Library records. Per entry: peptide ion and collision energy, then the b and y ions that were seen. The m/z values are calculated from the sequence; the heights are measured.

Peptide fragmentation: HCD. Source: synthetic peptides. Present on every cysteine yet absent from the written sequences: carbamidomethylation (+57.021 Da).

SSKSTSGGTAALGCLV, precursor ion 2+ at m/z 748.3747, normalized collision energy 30
118.0863: 7 y1, 175.0713: 3 b2, 231.1703: 100 y2, 303.1663: 5 b3, 390.1983: 7 b4,
391.2010: 25 y3, 397.1880: 4 b9++, 432.7065: 21 b10++, 448.2224: 11 y4, 468.2251: 49 b11++,
491.2460: 11 b5, 524.7671: 27 b12++, 553.2778: 11 b13++, 561.3065: 20 y5, 578.2780: 9 b6,
632.3436: 15 y6, 633.2932: 20 b14++, 635.2995: 9 b7, 692.3210: 6 b8, 703.3807: 4 y7,
793.3687: 13 b9, 861.4499: 4 y9, 864.4058: 30 b10, 935.4429: 83 b11, 1005.5034: 4 y11,
1048.5270: 53 b12, 1105.5483: 32 b13, 1106.5510: 12 y12, 1265.5791: 43 b14

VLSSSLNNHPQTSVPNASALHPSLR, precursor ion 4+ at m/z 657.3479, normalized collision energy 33
175.1190: 7 y1, 213.1598: 58 b2, 288.2030: 1 y2, 300.1918: 8 b3, 305.1770: 14 y5++,
361.7190: 4 y6++, 375.2350: 3 y3, 388.2158: 2 y11+++, 397.2376: 4 y7++, 440.7536: 8 y8++,
472.2878: 77 y4, 476.2722: 7 y9++, 525.2723: 2 b10++, 533.2936: 7 y10++, 558.9689: 3 y16+++,
581.8200: 100 y11++, 604.6552: 1 y17+++, 609.3467: 38 y5, 631.3542: 5 y12++, 642.6696: 2 y18+++,
674.8702: 1 y13++, 680.6838: 4 y19+++, 718.3785: 3 y20+++, 719.0345: 3 b21+++, 722.4308: 18 y6,
725.3940: 2 y14++, 732.8757: 1 b14++, 747.3892: 8 y21+++, 776.3999: 8 y22+++, 780.3961: 1 b23+++,
789.4233: 2 y15++, 793.4679: 15 y7, 805.4106: 19 y23+++, 837.9497: 8 y16++, 843.1052: 1 y24+++,
880.4999: 19 y8, 906.4792: 2 y17++, 951.5370: 10 y9, 1020.5221: 2 y19++, 1065.5800: 8 y10,
1077.0642: 1 y20++, 1120.5802: 2 y21++, 1162.6327: 38 y11, 1207.6122: 1 y23++, 1365.6757: 2 b13,
1449.7809: 1 y14

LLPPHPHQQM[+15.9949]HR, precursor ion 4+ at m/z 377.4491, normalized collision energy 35
175.1190: 52 y1, 227.1754: 29 b2, 312.1779: 26 y2, 358.1689: 10 y5++, 362.8385: 12 y8+++,
426.6983: 42 y6++, 427.5404: 26 y10+++, 459.2133: 17 y3, 475.2247: 100 y7++, 543.7542: 14 y8++,
587.2719: 13 y4, 592.2805: 22 y9++, 715.3304: 27 y5, 852.3893: 13 y6, 949.4421: 69 y7

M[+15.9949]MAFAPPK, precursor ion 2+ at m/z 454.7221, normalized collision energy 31
147.1128: 22 y1, 244.1656: 58 y2, 279.0832: 17 b2, 341.2183: 100 y3, 350.1203: 15 b3,
412.2554: 17 y4, 497.1887: 3 b4, 559.3239: 15 y5, 568.2258: 5 b5, 630.3610: 37 y6,
761.4014: 9 y7

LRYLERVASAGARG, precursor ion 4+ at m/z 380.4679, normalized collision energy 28
180.6031: 5 y4++, 216.1217: 4 y5++, 232.1404: 8 y2, 270.1924: 6 b2, 277.8327: 3 b6+++,
303.1775: 21 y3, 360.1990: 100 y4, 416.2454: 23 b6++, 431.2361: 18 y5, 433.2558: 9 b3,
465.7796: 14 b7++, 469.2601: 7 y13+++, 501.2982: 51 b8++, 518.2681: 5 y6, 544.8142: 78 b9++,
580.3328: 7 b10++, 589.3052: 5 y7, 644.3621: 5 b12++

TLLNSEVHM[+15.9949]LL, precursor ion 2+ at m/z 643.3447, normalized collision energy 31
132.1019: 4 y1, 215.1390: 100 b2, 245.1860: 1 y2, 328.2231: 11 b3, 392.2214: 6 y3,
442.2660: 3 b4, 447.7376: 2 b8++, 521.2553: 4 b9++, 529.2803: 38 y4, 536.2788: 3 y9++,
628.3487: 13 y5, 757.3913: 7 y6, 844.4233: 23 y7, 894.4680: 19 b8, 958.4662: 41 y8,
1041.5034: 2 b9, 1071.5503: 40 y9

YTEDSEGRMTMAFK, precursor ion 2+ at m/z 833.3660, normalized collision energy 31
147.1128: 94 y1, 265.1183: 44 b2, 294.1812: 100 y2, 365.2183: 47 y3, 394.1609: 8 b3,
496.2588: 22 y4, 509.1878: 14 b4, 579.2758: 41 y10++, 585.7402: 13 b10++, 597.3065: 7 y5,
636.7892: 21 y11++, 651.2605: 5 b11++, 686.7791: 8 b12++, 701.3105: 31 y12++, 728.3470: 8 y6,
751.8344: 50 y13++, 938.3850: 8 b8, 941.4695: 32 y8, 1069.4255: 11 b9, 1070.5122: 15 y9,
1157.5442: 27 y10, 1170.4731: 18 b10, 1272.5712: 30 y11, 1301.5137: 29 b11, 1372.5508: 83 b12,
1401.6138: 37 y12, 1519.6191: 34 b13

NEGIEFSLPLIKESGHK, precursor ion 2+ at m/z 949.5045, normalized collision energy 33
147.1128: 7 y1, 244.0928: 61 b2, 284.1717: 4 y2, 301.1143: 66 b3, 414.1983: 13 b4,
428.2252: 12 y4, 504.7955: 7 y9++, 543.2409: 11 b5, 557.2678: 14 y5, 685.3628: 23 y6,
742.9090: 4 y13++, 798.4468: 12 y7, 799.4510: 2 y14++, 827.9618: 6 y15++, 892.4831: 2 y16++,
911.5309: 2 y8, 1008.5837: 100 y9, 1121.6677: 14 y10, 1208.6997: 35 y11, 1355.7682: 20 y12,
1484.8108: 17 y13

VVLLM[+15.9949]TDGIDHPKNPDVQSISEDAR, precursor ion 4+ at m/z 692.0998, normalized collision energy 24
175.1190: 1 y1, 199.1441: 58 b2, 246.1561: 21 y2, 289.1324: 2 y5++, 312.2282: 20 b3,
345.6745: 3 y6++, 361.1830: 3 y3, 389.1905: 1 y7++, 425.3122: 4 b4, 453.2198: 4 y8++,
490.2256: 7 y4, 502.7540: 1 y9++, 560.2675: 2 y10++, 564.9482: 1 y15+++, 572.3477: 3 b5,
577.2576: 44 y5, 587.9662: 2 b16+++, 605.8105: 1 b11++, 608.7938: 4 y11++, 620.9890: 3 b17+++,
640.9852: 1 y17+++, 654.3369: 1 b12++, 659.9923: 4 y18+++, 663.6752: 5 b18+++, 665.8153: 2 y12++,
690.3417: 15 y6, 692.6859: 16 b19+++, 698.3347: 1 y19+++, 729.8628: 1 y13++, 730.3806: 1 b20+++,
732.0172: 10 y20+++, 777.3737: 33 y7, 778.3892: 19 y14++, 781.0290: 36 y21+++, 788.4222: 2 b7,
818.7237: 55 y22+++, 823.9322: 2 b15++, 845.4437: 13 b8, 846.9186: 4 y15++, 856.4184: 100 y23+++,
864.4268: 1 b24+++, 881.4456: 5 b16++, 889.4412: 8 y24+++, 904.4321: 3 y16++, 905.4323: 13 y8,
930.9799: 7 b17++, 960.9741: 1 y17++, 989.4849: 5 y18++, 995.0092: 2 b18++, 1004.5007: 5 y9,
1038.5251: 4 b19++, 1046.9983: 1 y19++, 1097.5222: 5 y20++, 1138.5833: 1 b21++, 1171.0399: 5 y21++,
1216.5804: 2 y11

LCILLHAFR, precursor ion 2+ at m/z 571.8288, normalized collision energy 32
175.1190: 18 y1, 265.6453: 5 y4++, 274.1220: 100 b2, 322.1874: 18 y2, 378.7294: 9 y6++,
387.2061: 48 b3, 393.2245: 23 y3, 435.2714: 17 y7++, 500.2901: 12 b4, 515.2867: 50 y8++,
530.2834: 68 y4, 613.3742: 2 b5, 643.3674: 66 y5, 750.4331: 4 b6, 756.4515: 90 y6,
821.4702: 2 b7, 869.5356: 88 y7, 968.5386: 1 b8, 1029.5663: 16 y8

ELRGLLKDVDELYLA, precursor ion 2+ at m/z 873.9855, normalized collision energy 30
203.1390: 27 y2, 243.1339: 16 b2, 399.2350: 18 b3, 405.7634: 5 b7++, 456.2565: 7 b4,
463.2769: 28 b8++, 512.8111: 26 b9++, 569.3406: 40 b5, 570.3246: 40 b10++, 634.8459: 17 b11++,
682.4246: 100 b6, 691.3879: 20 b12++, 772.9196: 9 b13++, 810.5196: 37 b7

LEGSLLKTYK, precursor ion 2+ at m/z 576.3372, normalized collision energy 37
147.1128: 43 y1, 243.1339: 99 b2, 300.1554: 19 b3, 310.1761: 34 y2, 326.7050: 1 y5++,
371.2289: 38 b7++, 383.2471: 7 y6++, 387.1874: 17 b4, 411.2238: 62 y3, 426.7631: 8 y7++,
455.2738: 24 y8++, 500.2715: 10 b5, 519.7951: 12 y9++, 539.3188: 72 y4, 613.3555: 1 b6,
652.4028: 51 y5, 741.4505: 1 b7, 765.4869: 22 y6, 842.4982: 4 b8, 852.5189: 14 y7,
909.5404: 100 y8, 1005.5615: 1 b9, 1038.5830: 37 y9